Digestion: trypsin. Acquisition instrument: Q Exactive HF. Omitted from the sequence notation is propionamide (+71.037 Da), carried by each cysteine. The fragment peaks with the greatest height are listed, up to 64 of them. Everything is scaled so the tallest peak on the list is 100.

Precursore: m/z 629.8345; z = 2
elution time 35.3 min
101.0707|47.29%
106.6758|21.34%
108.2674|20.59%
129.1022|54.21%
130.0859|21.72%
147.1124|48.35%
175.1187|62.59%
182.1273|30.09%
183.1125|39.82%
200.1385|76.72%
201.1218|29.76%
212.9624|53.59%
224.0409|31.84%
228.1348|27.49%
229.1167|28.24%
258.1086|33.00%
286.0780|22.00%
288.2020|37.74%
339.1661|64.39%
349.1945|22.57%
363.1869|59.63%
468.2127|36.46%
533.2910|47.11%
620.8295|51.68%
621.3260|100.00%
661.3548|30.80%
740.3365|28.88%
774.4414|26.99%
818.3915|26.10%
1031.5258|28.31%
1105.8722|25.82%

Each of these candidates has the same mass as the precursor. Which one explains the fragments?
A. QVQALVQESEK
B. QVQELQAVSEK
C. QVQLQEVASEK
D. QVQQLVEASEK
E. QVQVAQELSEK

Answer B: QVQELQAVSEK.

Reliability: very strong, 99%
Annotation:
147.1124  y1 +K
363.1869  y3 +SE
533.2910  y5 +AV
661.3548  y6 +Q
774.4414  y7 +L
1031.5258  y9 +QE
228.1348  b2 +QV
129.1022  y1-H2O
130.0859  y1-NH3
339.1661  b3-NH3
468.2127  b4-NH3
101.0707  a1
200.1385  a2
620.8295  parent-H2O^2+
621.3260  parent-NH3^2+
258.1086  int(QE)